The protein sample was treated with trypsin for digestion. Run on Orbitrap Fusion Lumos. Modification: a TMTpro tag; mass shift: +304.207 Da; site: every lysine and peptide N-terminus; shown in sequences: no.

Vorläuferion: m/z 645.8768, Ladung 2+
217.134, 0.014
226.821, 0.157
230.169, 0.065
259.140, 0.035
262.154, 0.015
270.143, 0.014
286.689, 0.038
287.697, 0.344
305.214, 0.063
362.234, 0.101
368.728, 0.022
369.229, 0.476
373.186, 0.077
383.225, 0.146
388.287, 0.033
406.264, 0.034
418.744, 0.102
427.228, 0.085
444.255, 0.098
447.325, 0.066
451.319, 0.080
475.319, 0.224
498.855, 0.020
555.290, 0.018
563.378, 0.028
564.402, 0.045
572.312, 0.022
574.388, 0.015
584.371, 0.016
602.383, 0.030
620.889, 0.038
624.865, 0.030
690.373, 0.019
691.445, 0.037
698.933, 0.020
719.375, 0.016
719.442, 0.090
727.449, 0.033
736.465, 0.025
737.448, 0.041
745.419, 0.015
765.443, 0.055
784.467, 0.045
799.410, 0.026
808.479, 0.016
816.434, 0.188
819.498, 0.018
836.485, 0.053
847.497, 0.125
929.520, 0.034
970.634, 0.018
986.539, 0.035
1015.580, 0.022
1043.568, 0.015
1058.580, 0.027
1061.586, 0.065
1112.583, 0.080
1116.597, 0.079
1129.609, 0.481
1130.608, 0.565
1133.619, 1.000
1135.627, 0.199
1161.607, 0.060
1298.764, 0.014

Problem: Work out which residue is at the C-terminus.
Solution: Arginine (R)

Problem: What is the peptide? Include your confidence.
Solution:
  GLPFQPATR - 99%

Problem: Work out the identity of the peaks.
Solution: 259.140 (y2-NH3); 305.214 (cleaved tag); 362.234 (b1); 427.228 (y4-NH3); 444.255 (y4); 447.325 (a2); 475.319 (b2); 555.290 (y5-NH3); 572.312 (y5); 691.445 (a4); 719.375 (y6); 719.442 (b4); 799.410 (y7-NH3); 816.434 (y7); 819.498 (a5); 847.497 (b5); 929.520 (y8); 1015.580 (b7)